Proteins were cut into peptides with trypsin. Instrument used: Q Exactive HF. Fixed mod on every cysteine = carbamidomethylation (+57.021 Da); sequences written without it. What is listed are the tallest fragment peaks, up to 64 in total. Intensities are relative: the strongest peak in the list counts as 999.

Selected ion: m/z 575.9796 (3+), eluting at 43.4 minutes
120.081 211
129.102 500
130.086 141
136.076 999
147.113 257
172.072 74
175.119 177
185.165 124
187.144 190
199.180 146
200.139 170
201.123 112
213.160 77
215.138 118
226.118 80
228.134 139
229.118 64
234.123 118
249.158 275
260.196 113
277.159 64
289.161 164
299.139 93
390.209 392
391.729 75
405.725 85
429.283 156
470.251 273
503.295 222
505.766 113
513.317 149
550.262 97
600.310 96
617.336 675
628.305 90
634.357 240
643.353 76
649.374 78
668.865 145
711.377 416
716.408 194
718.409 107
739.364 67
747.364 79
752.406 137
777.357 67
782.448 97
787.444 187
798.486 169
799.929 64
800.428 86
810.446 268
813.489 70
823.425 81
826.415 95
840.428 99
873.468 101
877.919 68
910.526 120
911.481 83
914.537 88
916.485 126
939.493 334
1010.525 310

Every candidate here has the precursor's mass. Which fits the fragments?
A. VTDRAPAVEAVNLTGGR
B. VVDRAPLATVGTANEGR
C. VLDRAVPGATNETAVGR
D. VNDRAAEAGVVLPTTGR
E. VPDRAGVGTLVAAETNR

The answer is A.

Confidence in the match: 99%
Fragment ions:
175.119,y1
289.161,y3
390.209,y4
503.295,y5
617.336,y6
716.408,y7
787.444,y8
916.485,y9
201.123,b2
711.377,b7
810.446,b8
405.725,b8^2
939.493,b9
470.251,b9^2
1010.525,b10
505.766,b10^2
668.865,b13^2
600.310,y6-NH3
782.448,a8